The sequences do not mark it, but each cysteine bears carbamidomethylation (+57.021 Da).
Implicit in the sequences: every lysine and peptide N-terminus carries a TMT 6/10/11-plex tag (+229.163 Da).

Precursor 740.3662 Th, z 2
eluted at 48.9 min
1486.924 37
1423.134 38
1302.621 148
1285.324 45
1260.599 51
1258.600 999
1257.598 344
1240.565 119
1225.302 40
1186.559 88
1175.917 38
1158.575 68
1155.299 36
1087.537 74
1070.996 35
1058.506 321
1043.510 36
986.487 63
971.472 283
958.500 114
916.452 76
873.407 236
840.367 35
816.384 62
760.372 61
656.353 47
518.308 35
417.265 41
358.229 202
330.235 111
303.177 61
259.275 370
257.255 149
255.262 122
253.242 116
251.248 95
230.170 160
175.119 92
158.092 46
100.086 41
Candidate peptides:
  QSPNCGLTAM[Oxidation]R (99%)
Chemical formula: C56[13C]4H103N18[15N]O20S2
Precursor error: +0.4 ppm
Explained intensity: 39%
Backbone bonds with an ion: 8 of 10
Order not fixed by the main ion series: S2-N4
Fragment ions: 158.092: y(1)-NH3 | 175.119: y(1) | 230.170: whole tag | 330.235: a(1) | 358.229: b(1) | 417.265: a(2) | 656.353: b(4) | 760.372: y(7)-CH4SO | 816.384: b(5) | 873.407: b(6) | 958.500: a(7) | 971.472: y(9)-CH4SO | 986.487: b(7) | 1058.506: y(10)-CH4SO | 1087.537: b(8) | 1158.575: b(9)

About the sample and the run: The analysed material came from Mytilus galloprovincialis. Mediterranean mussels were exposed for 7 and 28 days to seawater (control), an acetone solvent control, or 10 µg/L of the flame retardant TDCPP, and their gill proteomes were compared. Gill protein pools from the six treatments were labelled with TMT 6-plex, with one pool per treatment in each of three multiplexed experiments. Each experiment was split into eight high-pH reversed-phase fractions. Sample details: run type: fraction series; material: gills; mixed conditions: control, solvent control (acetone) and TDCPP 10 µg/L at 7 and 28 days; extract: high pH reversed-phase peptide fraction; fraction: fraction 5. Proteins were proteolysed with trypsin. Data were collected on LTQ Orbitrap Elite.